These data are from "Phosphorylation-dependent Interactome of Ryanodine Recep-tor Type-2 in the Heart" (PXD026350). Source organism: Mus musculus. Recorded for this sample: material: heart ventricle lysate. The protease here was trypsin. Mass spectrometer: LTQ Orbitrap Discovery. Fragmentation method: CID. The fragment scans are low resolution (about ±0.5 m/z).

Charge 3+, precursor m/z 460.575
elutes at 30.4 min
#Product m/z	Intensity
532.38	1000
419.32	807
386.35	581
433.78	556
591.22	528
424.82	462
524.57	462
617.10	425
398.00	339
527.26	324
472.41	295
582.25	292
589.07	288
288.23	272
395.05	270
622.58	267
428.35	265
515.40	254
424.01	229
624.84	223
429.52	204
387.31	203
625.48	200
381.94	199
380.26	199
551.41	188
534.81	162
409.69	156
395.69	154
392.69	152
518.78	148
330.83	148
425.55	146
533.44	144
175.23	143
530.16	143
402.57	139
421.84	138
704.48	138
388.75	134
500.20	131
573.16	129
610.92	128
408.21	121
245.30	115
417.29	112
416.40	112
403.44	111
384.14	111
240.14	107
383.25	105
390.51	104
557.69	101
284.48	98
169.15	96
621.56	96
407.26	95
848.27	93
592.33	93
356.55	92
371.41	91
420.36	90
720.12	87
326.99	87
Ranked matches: {"M(+15.99)GKEEEKLMIR": 0.99}
PTMs: oxidation on M1
Molecular formula: C57H102N16O19S2
Calculated mass: 1378.6949 Da
Matched intensity: 34%
Cleavages seen: 8 of 10
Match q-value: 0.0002
Protein match: Ryanodine receptor 2 (Ryr2, E9Q401)
Residues: 2133-2143
Neutral mass: 1378.703 Da
Order taken from the database: G2-K3
Fragment ions:
m/z 175.23: y1
m/z 288.23: y2
m/z 330.83: y5²⁺
m/z 419.32: y3
m/z 420.36: y3 M+1
m/z 424.82: b7²⁺
m/z 524.57: y8²⁺
m/z 532.38: y4
m/z 533.44: y4 M+1
m/z 591.22: b5
m/z 592.33: b5 M+1
m/z 617.10: y10²⁺
m/z 848.27: b7